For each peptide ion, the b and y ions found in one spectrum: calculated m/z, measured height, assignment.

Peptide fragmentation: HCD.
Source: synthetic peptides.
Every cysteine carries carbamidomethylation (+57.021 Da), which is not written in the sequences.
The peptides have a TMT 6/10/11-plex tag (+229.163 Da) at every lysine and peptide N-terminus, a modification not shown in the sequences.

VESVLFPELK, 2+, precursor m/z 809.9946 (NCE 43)
329.239|569 [b1] 376.276|649 [y1] 458.281|679 [b2] 489.360|460 [y2] 545.313|999 [b3] 618.402|100 [y3]
644.382|859 [b4] 715.455|849 [y4] 757.466|689 [b5] 862.524|190 [y5] 904.534|170 [b6] 975.608|60 [y6]
1074.676|10 [y7] 1130.630|20 [b8] 1290.751|20 [y9]

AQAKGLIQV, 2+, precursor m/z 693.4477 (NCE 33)
246.145|80 [y2] 301.207|120 [b1] 359.229|30 [y3] 429.284|170 [b4++] 457.795|100 [b5++] 514.337|579 [b6++]
543.348|20 [y8++] 570.879|979 [b7++] 634.908|999 [b8++] 857.561|20 [b4] 886.592|50 [y6] 914.582|20 [b5]
957.629|50 [y7] 1027.666|80 [b6] 1085.688|90 [y8] 1140.750|80 [b7]

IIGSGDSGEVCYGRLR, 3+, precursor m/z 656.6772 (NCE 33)
175.119|250 [y1] 251.166|10 [y4++] 288.203|50 [y2] 332.698|30 [y5++] 343.254|270 [b1] 412.713|50 [y6++]
456.338|130 [b2] 462.248|310 [y7++] 501.326|30 [y4] 513.360|50 [b3] 526.769|20 [y8++] 555.280|30 [y9++]
598.796|999 [y10++] 600.392|50 [b4] 664.389|30 [y5] 684.820|20 [y12++] 728.336|10 [y13++] 756.847|100 [y14++]
772.440|290 [b6] 813.389|180 [y15++] 824.420|30 [y6] 840.914|60 [b14++] 859.472|30 [b7] 897.456|50 [b15++]
916.494|60 [b8] 923.488|10 [y7] 1045.536|90 [b9] 1144.605|20 [b10]

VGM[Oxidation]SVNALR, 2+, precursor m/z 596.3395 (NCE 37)
175.119|999 [y1] 288.203|60 [y2] 329.239|400 [b1] 359.240|60 [y3] 386.260|130 [b2] 473.283|50 [y4]
533.295|50 [b3] 572.352|390 [y5] 620.328|110 [b4] 659.383|280 [y6] 719.396|80 [b5] 833.439|110 [b6]
863.440|90 [y8] 904.476|130 [b7] 1017.560|50 [b8]